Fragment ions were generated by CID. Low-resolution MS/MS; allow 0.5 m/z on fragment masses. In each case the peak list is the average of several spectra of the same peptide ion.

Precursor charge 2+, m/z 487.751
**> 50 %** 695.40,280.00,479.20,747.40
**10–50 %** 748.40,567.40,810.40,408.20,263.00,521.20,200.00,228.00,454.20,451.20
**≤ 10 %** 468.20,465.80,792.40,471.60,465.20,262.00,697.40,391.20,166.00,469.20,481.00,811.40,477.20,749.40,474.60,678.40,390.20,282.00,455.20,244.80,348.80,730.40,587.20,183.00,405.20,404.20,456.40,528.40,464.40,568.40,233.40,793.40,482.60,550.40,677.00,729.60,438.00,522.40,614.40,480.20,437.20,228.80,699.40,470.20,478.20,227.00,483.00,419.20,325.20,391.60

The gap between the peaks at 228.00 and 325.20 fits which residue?
A difference of 97.20 is observed; it matches proline (P), residue mass 97.05.

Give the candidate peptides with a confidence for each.
1. NLPELQNF - 99%

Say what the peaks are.
695.40 (b6), 280.00 (y2), 479.20 (prec-18^2), 747.40 (y6), 748.40 (y6 iso1), 567.40 (b5), 408.20 (y3), 263.00 (y2-17), 521.20 (y4), 200.00 (a2), 228.00 (b2), 454.20 (b4), 792.40 (b7-17), 262.00 (y2-18), 391.20 (y3-17), 166.00 (y1), 678.40 (b6-17), 390.20 (y3-18), 730.40 (y6-17), 568.40 (b5 iso1), 793.40 (b7-17 iso1), 437.20 (b4-17), 325.20 (b3)

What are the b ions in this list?
b2, b3, b4, b5 and b6.

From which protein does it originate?
Acetoacetyl-CoA synthetase (aacs, A3QK15), residues 666 to 673.

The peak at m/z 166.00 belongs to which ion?
That's y1 at m/z 166.00, in other words the last residue (F), charge 1+.